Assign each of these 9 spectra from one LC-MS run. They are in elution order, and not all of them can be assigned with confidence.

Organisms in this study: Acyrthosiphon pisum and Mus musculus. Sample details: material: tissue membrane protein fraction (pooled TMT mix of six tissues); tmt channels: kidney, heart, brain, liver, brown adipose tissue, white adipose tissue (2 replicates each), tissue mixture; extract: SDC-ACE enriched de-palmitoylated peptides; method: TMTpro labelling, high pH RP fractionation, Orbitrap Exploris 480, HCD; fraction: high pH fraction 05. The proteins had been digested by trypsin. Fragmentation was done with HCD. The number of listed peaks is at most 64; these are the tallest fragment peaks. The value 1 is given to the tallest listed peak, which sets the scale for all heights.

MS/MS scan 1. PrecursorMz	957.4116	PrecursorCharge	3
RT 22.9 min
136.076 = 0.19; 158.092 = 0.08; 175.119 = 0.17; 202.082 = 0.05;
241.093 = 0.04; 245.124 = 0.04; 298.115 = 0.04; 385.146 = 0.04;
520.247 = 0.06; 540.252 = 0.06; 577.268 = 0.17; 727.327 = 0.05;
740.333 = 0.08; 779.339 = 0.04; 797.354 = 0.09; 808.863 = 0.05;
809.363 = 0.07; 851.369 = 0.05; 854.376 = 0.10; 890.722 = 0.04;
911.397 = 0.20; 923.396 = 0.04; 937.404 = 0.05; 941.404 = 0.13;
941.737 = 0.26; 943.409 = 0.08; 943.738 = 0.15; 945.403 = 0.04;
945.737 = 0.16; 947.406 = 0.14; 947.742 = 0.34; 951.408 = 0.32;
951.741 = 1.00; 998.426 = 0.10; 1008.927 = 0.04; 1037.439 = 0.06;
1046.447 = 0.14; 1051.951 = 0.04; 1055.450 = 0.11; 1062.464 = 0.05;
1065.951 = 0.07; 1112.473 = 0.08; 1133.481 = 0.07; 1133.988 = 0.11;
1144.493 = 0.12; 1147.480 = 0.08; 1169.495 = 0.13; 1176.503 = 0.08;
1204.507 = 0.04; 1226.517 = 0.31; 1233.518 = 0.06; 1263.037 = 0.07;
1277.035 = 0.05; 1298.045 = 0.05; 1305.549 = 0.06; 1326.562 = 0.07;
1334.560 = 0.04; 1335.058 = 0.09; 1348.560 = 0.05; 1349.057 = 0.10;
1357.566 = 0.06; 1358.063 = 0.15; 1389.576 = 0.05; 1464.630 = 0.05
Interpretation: GGSGGSYGRGSRGGSGGSYGGGGSGGGYGGGSGSR
Match confidence: 99%
Assignments: 136.08: immonium Y, 158.09: y1-NH3, 175.12: y1, 202.08: b3, 241.09: b4-H2O, 245.12: y2-NH3, 298.12: b5-H2O, 385.15: b6-H2O, 520.25: y6, 540.25: b12^2+, 577.27: y7, 740.33: y8, 779.34: b9, 797.35: y9, 851.37: b20^2+, 854.38: y10, 911.40: y11, 923.40: b11, 951.41: p-H2O^3+, 951.74: p-NH3^3+, 998.43: y12, 1008.93: b25^2+, 1037.44: b26^2+, 1046.45: y26^2+, 1055.45: y13, 1062.46: b12-NH3, 1065.95: b27^2+, 1112.47: y14, 1144.49: y28-NH3^2+, 1147.48: b28^2+, 1169.50: y15, 1204.51: b30^2+, 1226.52: y16, 1298.05: y31-NH3^2+, 1326.56: y32-NH3^2+, 1348.56: b34^2+, 1349.06: b34^2+ iso1, 1389.58: y17, 1464.63: b18-NH3

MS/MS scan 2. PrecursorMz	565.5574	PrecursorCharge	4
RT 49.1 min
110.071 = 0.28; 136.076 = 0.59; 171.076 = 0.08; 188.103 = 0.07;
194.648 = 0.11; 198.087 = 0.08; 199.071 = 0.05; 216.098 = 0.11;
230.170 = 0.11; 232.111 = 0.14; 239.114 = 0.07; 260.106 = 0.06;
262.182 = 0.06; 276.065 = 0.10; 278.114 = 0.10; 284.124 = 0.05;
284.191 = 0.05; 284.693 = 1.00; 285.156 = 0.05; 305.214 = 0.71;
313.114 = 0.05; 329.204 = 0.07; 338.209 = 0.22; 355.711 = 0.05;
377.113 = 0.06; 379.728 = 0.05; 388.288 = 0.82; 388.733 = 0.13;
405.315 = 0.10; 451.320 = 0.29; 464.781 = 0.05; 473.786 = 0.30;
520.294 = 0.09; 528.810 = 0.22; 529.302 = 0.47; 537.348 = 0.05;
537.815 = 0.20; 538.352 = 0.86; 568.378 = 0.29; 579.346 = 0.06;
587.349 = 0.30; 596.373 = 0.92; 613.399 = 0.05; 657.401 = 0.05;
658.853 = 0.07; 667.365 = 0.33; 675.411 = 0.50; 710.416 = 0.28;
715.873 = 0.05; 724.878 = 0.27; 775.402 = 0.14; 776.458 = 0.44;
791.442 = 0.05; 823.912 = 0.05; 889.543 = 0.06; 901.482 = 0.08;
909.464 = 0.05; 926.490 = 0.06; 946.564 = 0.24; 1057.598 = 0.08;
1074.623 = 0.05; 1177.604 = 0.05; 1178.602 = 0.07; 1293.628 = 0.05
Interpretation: K(tmtpro)YNTDC(cam)VQGLTHSK(tmtpro)
Match confidence: 95%
Assignments: 110.07: immonium H, 136.08: immonium Y, 188.10: internal NT-CO, 198.09: internal NT-H2O, 216.10: internal NT, 232.11: internal C(cam)V-CO, 239.11: internal TH, 260.11: internal C(cam)V, 276.07: internal DC(cam), 278.11: internal YN, 285.16: internal VQG, 305.21: intact tag, 329.20: y3-H2O^2+, 338.21: y3^2+, 355.71: b3^2+, 377.11: internal TDC(cam), 379.73: y4-H2O^2+, 388.73: y4^2+, 405.32: a1, 451.32: y1, 464.78: y6-H2O^2+, 473.79: y6^2+, 528.81: y7-H2O^2+, 529.30: y7-NH3^2+, 537.82: y7^2+, 538.35: y2, 568.38: a2, 579.35: b2-NH3, 587.35: y8^2+, 596.37: b2, 657.40: y3-H2O, 658.85: y9-NH3^2+, 667.37: y9^2+, 675.41: y3, 710.42: b3, 715.87: y10-H2O^2+, 724.88: y10^2+, 775.40: y11^2+, 776.46: y4, 823.91: y12-NH3^2+, 889.54: y5, 909.46: b5-NH3, 926.49: b5, 946.56: y6, 1057.60: y7-NH3, 1074.62: y7

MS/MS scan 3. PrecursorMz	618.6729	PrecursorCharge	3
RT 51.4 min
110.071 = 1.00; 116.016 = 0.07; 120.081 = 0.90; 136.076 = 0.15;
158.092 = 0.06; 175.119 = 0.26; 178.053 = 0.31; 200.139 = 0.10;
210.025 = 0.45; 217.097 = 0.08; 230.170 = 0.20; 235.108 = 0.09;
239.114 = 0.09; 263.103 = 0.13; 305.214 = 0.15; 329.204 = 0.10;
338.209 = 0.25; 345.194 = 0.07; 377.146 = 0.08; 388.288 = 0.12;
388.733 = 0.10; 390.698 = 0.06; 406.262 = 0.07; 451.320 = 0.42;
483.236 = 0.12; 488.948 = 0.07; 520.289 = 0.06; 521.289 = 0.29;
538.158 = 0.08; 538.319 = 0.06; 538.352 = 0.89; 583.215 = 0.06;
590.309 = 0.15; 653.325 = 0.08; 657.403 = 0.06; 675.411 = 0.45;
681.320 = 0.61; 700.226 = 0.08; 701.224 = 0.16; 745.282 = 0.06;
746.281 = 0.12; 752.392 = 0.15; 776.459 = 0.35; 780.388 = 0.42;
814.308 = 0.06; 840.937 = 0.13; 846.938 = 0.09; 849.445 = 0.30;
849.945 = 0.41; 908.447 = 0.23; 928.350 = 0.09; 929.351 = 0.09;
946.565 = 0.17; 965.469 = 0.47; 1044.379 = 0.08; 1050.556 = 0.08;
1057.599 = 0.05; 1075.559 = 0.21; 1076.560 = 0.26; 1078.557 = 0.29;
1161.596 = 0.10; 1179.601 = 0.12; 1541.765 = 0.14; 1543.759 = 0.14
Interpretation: (tmtpro)-TDC(cam)VQGLTHSK(tmtpro)
Match confidence: 99%
Assignments: 110.07: immonium H, 239.11: internal TH, 305.21: intact tag, 329.20: y3-H2O^2+, 338.21: y3^2+, 388.73: y4^2+, 406.26: b1, 451.32: y1, 521.29: b2, 538.35: y2, 653.33: a3, 657.40: y3-H2O, 675.41: y3, 681.32: b3, 752.39: a4, 776.46: y4, 780.39: b4, 908.45: b5, 946.57: y6, 965.47: b6, 1050.56: a7, 1057.60: y7-NH3, 1078.56: b7, 1161.60: b8-H2O, 1179.60: b8

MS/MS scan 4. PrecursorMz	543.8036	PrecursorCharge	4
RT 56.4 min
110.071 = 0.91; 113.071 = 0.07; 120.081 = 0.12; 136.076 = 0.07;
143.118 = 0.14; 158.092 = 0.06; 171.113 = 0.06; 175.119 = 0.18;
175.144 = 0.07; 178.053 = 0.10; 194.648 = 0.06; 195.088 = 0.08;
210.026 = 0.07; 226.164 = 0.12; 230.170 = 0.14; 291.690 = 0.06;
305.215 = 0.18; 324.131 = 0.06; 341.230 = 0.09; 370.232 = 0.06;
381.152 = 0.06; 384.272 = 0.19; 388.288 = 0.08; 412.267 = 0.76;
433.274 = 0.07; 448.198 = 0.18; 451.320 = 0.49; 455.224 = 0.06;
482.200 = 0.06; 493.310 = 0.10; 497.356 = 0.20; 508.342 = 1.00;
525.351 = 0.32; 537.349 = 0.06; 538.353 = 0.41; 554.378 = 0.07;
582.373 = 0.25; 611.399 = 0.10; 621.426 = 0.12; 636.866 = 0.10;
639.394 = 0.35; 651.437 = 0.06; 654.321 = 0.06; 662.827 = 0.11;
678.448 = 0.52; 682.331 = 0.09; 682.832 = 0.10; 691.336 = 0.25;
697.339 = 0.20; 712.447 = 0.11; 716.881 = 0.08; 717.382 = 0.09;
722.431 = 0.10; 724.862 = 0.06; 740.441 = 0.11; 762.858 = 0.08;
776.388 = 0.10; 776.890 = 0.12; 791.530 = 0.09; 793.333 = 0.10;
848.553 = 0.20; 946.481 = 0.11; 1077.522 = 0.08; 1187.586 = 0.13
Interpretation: RALALGGTC(cam)TGEHGIGLGK(tmtpro)
Match confidence: 99%
Assignments: 110.07: immonium H, 143.12: internal LG-CO, 171.11: internal LG, 195.09: internal HG, 226.16: y1^2+, 291.69: b6^2+, 305.22: intact tag, 324.13: internal GEH, 341.23: b3, 381.15: internal GEHG, 384.27: a4, 412.27: b4, 451.32: y1, 493.31: y7^2+, 497.36: a5, 508.34: y2, 525.35: b5, 554.38: a6, 582.37: b6, 611.40: a7, 621.43: y3, 636.87: y10^2+, 639.39: b7, 662.83: b13^2+, 678.45: y4, 682.33: b14-H2O^2+, 682.83: b14-H2O^2+ iso1, 691.34: b14^2+, 712.45: a8, 716.88: y11^2+, 717.38: y11^2+ iso1, 722.43: b8-H2O, 740.44: b8, 776.39: b16^2+, 776.89: b16^2+ iso1, 791.53: y5, 848.55: y6, 1187.59: b12

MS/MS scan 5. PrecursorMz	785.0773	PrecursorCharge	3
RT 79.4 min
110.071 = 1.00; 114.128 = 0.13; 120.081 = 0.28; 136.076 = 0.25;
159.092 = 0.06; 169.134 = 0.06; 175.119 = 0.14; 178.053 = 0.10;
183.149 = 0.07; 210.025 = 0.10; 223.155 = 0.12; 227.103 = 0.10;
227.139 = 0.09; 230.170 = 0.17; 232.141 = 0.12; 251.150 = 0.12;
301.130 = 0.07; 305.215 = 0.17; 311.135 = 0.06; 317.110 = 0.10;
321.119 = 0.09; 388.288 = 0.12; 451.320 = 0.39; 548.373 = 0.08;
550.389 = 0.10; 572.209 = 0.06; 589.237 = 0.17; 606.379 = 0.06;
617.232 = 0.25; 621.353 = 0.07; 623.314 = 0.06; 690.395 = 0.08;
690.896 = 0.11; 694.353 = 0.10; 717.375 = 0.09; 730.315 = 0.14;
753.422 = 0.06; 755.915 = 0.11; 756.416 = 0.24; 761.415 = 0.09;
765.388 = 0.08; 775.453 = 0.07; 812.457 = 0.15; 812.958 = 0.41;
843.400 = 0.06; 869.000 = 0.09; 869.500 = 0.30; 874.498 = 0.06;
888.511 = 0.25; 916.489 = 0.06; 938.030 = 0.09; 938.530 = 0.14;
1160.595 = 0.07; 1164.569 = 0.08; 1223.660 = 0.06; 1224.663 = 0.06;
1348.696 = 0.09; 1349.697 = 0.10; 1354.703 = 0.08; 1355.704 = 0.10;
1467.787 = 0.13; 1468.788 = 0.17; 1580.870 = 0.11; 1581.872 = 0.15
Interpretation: DSNYHLLMSVQESLERK(tmtpro)
Match confidence: 90%
Assignments: 110.07: immonium H, 136.08: immonium Y, 305.22: intact tag, 317.11: b3, 451.32: y1, 589.24: a5, 617.23: b5, 690.40: y9^2+, 690.90: y9^2+ iso1, 730.32: b6, 755.92: y10^2+, 812.46: y11^2+, 843.40: b7, 869.00: y12^2+

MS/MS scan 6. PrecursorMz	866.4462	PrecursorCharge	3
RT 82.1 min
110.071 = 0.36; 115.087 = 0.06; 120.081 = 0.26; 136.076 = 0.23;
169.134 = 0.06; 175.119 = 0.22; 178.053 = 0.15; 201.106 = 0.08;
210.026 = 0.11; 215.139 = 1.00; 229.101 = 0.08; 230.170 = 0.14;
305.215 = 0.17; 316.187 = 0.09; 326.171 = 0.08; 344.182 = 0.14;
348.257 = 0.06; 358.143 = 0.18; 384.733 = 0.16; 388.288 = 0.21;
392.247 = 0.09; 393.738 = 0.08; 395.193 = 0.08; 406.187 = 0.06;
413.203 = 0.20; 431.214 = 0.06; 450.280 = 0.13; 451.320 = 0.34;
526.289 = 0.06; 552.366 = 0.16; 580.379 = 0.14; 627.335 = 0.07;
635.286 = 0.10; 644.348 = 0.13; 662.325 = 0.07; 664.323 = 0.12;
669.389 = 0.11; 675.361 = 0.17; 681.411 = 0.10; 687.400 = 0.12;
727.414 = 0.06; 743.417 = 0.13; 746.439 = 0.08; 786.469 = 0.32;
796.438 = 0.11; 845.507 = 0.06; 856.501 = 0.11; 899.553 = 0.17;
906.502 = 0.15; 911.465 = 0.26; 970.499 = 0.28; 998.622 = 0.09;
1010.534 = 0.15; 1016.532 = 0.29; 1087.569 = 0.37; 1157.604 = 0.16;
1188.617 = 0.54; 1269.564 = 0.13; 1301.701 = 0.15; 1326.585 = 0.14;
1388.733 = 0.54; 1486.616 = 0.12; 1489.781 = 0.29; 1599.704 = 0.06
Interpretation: (tmtpro)-SPPTVLVIC(cam)GPGNN(-nh3)GGDGLVC(cam)AR
Match confidence: 35%
Next best: (tmtpro)-SPPTVLVIC(cam)GPGN(-nh3)NGGDGLVC(cam)AR 35%
These differ only in where the modification sits.
Assignments for the leading candidate: 175.12: y1, 305.22: intact tag, 392.25: b1, 406.19: y3, 635.29: y13^2+, 669.39: b4-H2O, 675.36: y6, 687.40: b4, 786.47: b5, 899.55: b6, 998.62: b7, 1269.56: y13, 1326.59: y14, 1486.62: y15, 1599.70: y16

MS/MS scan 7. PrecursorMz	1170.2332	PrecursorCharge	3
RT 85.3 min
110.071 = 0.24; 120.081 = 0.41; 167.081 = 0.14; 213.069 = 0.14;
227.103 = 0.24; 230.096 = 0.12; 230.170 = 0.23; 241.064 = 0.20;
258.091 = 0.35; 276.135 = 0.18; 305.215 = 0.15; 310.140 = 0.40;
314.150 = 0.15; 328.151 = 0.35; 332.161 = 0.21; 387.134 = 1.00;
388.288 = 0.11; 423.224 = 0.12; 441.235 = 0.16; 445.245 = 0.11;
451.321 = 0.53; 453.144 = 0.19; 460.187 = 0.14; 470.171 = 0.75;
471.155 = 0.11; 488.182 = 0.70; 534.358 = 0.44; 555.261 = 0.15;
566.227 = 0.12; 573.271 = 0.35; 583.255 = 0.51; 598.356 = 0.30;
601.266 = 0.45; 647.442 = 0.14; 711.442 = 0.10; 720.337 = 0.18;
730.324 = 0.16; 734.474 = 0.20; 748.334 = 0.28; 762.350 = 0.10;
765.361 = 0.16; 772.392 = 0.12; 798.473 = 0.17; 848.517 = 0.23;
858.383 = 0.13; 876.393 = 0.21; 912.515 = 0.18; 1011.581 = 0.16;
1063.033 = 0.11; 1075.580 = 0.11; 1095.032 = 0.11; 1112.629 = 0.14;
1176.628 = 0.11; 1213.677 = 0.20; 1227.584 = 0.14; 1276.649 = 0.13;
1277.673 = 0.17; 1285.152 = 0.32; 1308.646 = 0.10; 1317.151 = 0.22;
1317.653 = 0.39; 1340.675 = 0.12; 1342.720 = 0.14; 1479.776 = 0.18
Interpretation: C(cam)PETLFQPSFIGMESAGIHETTYNSIM(ox)K(tmtpro)
Match confidence: 99%
Assignments: 110.07: immonium H, 120.08: immonium F, 227.10: internal PE, 230.10: a2, 258.09: b2, 276.14: internal FQ, 305.22: intact tag, 310.14: internal PET-H2O, 314.15: internal PSF-H2O, 328.15: internal PET, 332.16: internal PSF, 387.13: b3, 441.24: internal PETL, 445.25: internal PSFI, 451.32: y1, 460.19: a4, 470.17: b4-H2O, 488.18: b4, 534.36: y2-CH4SO, 573.27: a5, 583.26: b5-H2O, 598.36: y2, 601.27: b5, 647.44: y3-CH4SO, 711.44: y3, 720.34: a6, 730.32: b6-H2O, 734.47: y4-CH4SO, 748.33: b6, 772.39: y10^2+, 798.47: y4, 848.52: y5-CH4SO, 858.38: b7-H2O, 876.39: b7, 912.52: y5, 1011.58: y6-CH4SO, 1063.03: y17-CH4SO^2+, 1075.58: y6, 1095.03: y17^2+, 1112.63: y7-CH4SO, 1176.63: y7, 1213.68: y8-CH4SO, 1277.67: y8, 1285.15: y21-CH4SO^2+, 1308.65: y21-NH3^2+, 1317.15: y21^2+, 1317.65: y21^2+ iso1, 1342.72: y9-CH4SO, 1479.78: y10-CH4SO

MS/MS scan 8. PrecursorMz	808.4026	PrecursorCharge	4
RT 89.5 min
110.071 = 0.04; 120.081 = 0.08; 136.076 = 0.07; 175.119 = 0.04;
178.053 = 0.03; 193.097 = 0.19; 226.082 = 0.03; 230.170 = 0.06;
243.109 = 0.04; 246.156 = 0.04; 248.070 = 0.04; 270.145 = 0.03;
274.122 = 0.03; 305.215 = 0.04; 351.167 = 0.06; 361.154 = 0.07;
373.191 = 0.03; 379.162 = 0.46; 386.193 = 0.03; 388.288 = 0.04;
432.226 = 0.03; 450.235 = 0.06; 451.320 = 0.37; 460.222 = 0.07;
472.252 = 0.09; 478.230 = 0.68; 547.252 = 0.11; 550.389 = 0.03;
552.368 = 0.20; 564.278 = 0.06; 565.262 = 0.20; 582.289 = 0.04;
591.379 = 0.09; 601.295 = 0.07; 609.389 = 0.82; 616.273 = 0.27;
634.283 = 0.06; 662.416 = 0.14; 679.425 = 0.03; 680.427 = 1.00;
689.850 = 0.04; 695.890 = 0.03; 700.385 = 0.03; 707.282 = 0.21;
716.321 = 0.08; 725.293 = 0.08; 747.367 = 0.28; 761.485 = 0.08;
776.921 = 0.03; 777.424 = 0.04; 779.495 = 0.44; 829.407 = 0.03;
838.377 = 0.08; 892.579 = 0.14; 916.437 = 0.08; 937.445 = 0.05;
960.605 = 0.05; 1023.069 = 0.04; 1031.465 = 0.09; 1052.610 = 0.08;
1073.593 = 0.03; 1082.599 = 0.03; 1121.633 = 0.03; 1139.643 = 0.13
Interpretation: YPNK(tmtpro)YESVIATLC(cam)ENLDSLDEPEAR
Match confidence: 90%
Assignments: 136.08: immonium Y, 175.12: y1, 246.16: y2, 305.22: intact tag, 472.25: y4, 601.30: y5, 716.32: y6, 776.92: b11-H2O^2+, 777.42: b11-H2O^2+ iso1, 829.41: y7, 916.44: y8, 1031.47: y9

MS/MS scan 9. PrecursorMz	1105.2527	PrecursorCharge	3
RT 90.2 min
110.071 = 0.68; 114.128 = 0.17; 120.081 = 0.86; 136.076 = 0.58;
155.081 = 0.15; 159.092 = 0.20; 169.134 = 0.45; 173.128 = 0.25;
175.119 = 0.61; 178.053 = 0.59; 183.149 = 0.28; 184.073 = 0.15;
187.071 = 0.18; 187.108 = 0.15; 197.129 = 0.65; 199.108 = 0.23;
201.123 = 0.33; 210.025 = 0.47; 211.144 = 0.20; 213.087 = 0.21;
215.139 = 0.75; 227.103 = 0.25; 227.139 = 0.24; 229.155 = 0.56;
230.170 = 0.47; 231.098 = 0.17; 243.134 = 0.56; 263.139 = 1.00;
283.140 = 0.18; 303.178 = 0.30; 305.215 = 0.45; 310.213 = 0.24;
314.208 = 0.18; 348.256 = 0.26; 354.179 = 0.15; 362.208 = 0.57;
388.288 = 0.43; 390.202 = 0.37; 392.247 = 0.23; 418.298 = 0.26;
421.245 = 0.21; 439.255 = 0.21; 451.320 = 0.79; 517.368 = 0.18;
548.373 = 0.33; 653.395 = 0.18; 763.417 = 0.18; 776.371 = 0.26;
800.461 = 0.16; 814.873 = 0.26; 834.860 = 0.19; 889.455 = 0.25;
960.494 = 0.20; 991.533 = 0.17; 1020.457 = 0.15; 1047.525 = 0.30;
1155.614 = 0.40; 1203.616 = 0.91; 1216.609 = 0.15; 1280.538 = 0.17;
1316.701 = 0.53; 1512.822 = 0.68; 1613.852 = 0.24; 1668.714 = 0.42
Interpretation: ELLTEFGYK(tmtpro)GEETPVIVGSALC(cam)ALEQR
Match confidence: 90%
Assignments: 120.08: immonium F, 136.08: immonium Y, 175.12: y1, 215.14: a2, 243.13: b2, 303.18: y2, 305.22: intact tag, 310.21: internal PVI, 439.26: b4-H2O, 653.40: internal GYK(tmtpro), 776.37: y6, 800.46: internal FGYK(tmtpro), 889.46: y7, 960.49: y8, 1047.53: y9, 1203.62: y11, 1316.70: y12, 1512.82: y14